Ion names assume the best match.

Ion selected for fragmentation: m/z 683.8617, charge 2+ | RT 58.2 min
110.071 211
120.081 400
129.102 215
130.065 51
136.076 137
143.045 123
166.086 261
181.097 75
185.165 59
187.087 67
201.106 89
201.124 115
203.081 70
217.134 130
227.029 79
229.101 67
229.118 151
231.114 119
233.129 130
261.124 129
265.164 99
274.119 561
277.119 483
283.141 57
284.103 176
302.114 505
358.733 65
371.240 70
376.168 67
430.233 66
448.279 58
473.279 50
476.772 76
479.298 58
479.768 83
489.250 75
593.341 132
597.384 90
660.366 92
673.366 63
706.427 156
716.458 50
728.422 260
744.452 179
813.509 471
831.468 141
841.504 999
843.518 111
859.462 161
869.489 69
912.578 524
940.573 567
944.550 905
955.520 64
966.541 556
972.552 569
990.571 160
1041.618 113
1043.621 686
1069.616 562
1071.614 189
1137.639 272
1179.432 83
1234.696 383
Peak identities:
* 479.298 = y4
* 593.341 = y5
* 706.427 = y6
* 869.489 = y7
* 966.541 = y8
* 302.114 = b2
* 129.102 = y1-H2O
* 284.103 = b2-H2O
* 274.119 = a2
* 120.081 = imm(F)
* 136.076 = imm(Y)
Best candidate: DWVPYINGKFK (almost certain, 99%)
Elemental formula: C67H95N15O16
Precursor error: +0.5 ppm
Intensity explained: 21%
Cleavages seen: 6 of 10
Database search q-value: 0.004
Protein's organism: Homo sapiens
Residues the ladder does not order: D1-W2, G8-K11
Apparently also in the isolation window: MPFKRQALVEF (2+, m/z 683.37): y1 166.086, b2 229.101, b3 376.168, b5 660.366, b7 859.462, b8 972.552, y8 990.571, b9 1071.614, y9 1137.639, y10 1234.696

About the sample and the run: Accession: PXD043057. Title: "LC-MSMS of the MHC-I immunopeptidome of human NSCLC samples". Species: Homo sapiens. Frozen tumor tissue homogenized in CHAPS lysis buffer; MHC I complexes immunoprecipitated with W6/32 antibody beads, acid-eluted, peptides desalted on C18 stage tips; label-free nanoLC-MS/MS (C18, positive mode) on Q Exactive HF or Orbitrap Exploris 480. The sample: material: lung tumor tissue; clinical group: non-small cell lung carcinoma; extract: MHC class I immunoprecipitation (W6/32), eluted peptides. The analysis was done without digesting the sample with a protease.